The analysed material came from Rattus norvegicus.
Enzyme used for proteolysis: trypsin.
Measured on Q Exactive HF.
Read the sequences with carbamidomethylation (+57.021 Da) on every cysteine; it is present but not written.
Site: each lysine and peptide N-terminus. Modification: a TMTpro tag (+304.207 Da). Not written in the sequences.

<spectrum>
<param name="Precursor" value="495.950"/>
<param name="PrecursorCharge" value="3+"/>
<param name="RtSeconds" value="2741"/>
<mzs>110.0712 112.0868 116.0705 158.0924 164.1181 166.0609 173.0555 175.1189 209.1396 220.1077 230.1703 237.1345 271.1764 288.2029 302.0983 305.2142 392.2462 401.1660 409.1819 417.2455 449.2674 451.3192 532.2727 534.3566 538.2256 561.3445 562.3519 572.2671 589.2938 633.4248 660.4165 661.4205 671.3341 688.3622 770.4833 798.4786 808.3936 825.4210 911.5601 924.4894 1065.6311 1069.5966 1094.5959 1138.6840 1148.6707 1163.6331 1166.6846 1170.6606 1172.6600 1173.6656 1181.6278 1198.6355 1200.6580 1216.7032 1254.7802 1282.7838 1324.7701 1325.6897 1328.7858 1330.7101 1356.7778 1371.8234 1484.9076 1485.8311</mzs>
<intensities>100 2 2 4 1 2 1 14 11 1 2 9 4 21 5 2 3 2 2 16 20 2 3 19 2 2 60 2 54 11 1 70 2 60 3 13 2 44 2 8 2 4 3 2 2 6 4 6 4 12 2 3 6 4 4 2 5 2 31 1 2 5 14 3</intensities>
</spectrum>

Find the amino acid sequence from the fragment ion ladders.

Precursor: m/z 495.950; charge: 3+; neutral mass: 1484.828 Da.

In the y series, reading runs from the C-terminus and begins at water plus a proton (19.018):
y1 175.1189: +156.1011 = R
y2 288.2029: +113.0840 = L/I
y3 417.2455: +129.0426 = E
y4 532.2727: +115.0272 = D
y5 589.2938: +57.0211 = G
y6 688.3622: +99.0684 = V
y7 825.4210: +137.0588 = H
y8 924.4894: +99.0684 = V
y10 1094.5959: +170.1065 = maybe A + V, or G + L/I; order not shown
Gap between the last y ion and the whole peptide (MH+): 391.24 = S with the terminal +304.21

b series | from N-terminus | start H+ (1.007):
b1 392.2462: +391.2389 = S with the terminal +304.21
b2 449.2674: +57.0212 = G
b3 562.3519: +113.0845 = L/I
b4 661.4205: +99.0686 = V
b5 798.4786: +137.0581 = H
b 1069.5966: +271.1180 = maybe D + R; order not shown
b 1198.6355: +129.0389 = E
Final b -> MH+ less water: 269.19 = maybe L/I + R; order not shown

Match = SGLVHVGDELR, mass (calc.) = 1484.827 Da. The masses do not tell L from I, so that choice is not read from the ladders.

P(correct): 99%
Assignments:
ion	m/z
imm(H)	110.0712
imm(R-NH3)	112.0868
y1-NH3	158.0924
internal GD	173.0555
y1	175.1189
internal VH-CO	209.1396
internal VH	237.1345
y2-NH3	271.1764
y2	288.2029
internal GDE	302.0983
intact tag	305.2142
b1	392.2462
internal VGDE	401.1660
internal HVGD	409.1819
y3	417.2455
b2	449.2674
y4	532.2727
a3	534.3566
b3	562.3519
y5-NH3	572.2671
y5	589.2938
a4	633.4248
b4	661.4205
y6-NH3	671.3341
y6	688.3622
a5	770.4833
b5	798.4786
y7-NH3	808.3936
y7	825.4210
y8	924.4894
b8	1069.5966
y10	1094.5959
b9	1198.6355
precursor	1485.8311